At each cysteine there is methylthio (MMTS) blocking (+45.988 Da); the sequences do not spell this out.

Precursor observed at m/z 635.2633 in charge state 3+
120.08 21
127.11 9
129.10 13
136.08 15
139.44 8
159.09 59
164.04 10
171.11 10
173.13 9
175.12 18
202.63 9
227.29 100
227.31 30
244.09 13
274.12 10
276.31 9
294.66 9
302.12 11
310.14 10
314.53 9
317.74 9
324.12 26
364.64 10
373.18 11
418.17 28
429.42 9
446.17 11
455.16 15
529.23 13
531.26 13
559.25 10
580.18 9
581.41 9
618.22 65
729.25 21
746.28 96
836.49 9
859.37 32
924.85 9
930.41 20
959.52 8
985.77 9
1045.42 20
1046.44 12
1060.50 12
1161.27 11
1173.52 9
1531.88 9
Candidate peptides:
  GSDWLGDQDAIQYMCR (99%)
Formula: C79H118N22O27S3; Precursor error: -1.0 ppm; Backbone bonds with an ion: 10 of 15; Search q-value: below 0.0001; Observed mass: 1902.768 Da
Explained peaks: 136.08 -> imm(Y) | 159.09 -> imm(W) | 171.11 -> int LG | 175.12 -> y1 | 244.09 -> int DQ | 274.12 -> int DW-CO | 302.12 -> int DW | 324.12 -> y2 | 418.17 -> a4 | 446.17 -> b4 | 455.16 -> y3 | 531.26 -> a5 | 559.25 -> b5 | 618.22 -> y4 | 729.25 -> y5-NH3 | 746.28 -> y5 | 859.37 -> b8 | 930.41 -> y7 | 1045.42 -> b10

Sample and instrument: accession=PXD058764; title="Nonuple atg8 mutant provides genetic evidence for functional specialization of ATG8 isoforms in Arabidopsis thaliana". Taxon: Arabidopsis thaliana. Sample conditions: strain: Col-0; material: seedlings, 7-day-old; extract: streptavidin pull-down of biotinylated proteins, on-bead trypsin digest. The peptides result from digestion with trypsin. The instrument in this experiment was Orbitrap Exploris 480; ions were fragmented by HCD.